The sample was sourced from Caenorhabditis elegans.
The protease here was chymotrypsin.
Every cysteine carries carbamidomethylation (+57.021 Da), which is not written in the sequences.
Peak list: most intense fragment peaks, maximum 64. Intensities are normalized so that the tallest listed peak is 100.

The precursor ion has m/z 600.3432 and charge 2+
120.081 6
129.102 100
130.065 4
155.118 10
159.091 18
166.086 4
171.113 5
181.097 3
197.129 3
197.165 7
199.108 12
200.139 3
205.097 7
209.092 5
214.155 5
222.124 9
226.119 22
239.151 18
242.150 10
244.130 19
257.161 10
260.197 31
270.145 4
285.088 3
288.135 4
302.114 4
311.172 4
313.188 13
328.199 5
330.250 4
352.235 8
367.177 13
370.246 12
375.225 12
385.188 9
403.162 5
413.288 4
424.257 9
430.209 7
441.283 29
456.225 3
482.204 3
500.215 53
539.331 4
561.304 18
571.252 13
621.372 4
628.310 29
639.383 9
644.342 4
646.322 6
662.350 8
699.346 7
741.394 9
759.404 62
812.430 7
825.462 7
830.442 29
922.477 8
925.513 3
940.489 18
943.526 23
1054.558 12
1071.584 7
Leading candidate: KQLAPTWDKL
ID confidence: very strong, 99%
Modified residues: none
Molecular formula: C56H90N14O15
Calculated mass: 1198.6710 Da
Protein's organism: Caenorhabditis elegans
Order not shown by the fragments: K9-L10
Fragment matches: 159.091 -> imm. W, 171.113 -> int. PT-CO, 181.097 -> int. PT-H2O, 199.108 -> int. PT, 214.155 -> int. QL-CO, 239.151 -> b2-H2O, 242.150 -> int. QL, 244.130 -> int. DK, 257.161 -> b2, 260.197 -> y2, 270.145 -> int. APT, 288.135 -> int. TW, 302.114 -> int. WD, 313.188 -> int. QLA, 352.235 -> b3-H2O, 367.177 -> int. PTW-H2O, 370.246 -> b3, 375.225 -> y3, 385.188 -> int. PTW, 403.162 -> int. TWD, 413.288 -> a4, 424.257 -> b4-NH3, 430.209 -> int. WDK, 441.283 -> b4, 456.225 -> int. APTW, 500.215 -> int. PTWD, 561.304 -> y4, 621.372 -> b6-H2O, 628.310 -> int. PTWDK, 639.383 -> b6, 644.342 -> y5-H2O, 662.350 -> y5, 741.394 -> y6-H2O, 759.404 -> y6, 812.430 -> y7-H2O, 825.462 -> b7, 830.442 -> y7, 922.477 -> b8-H2O, 925.513 -> y8-H2O, 940.489 -> b8, 943.526 -> y8, 1054.558 -> y9-NH3, 1071.584 -> y9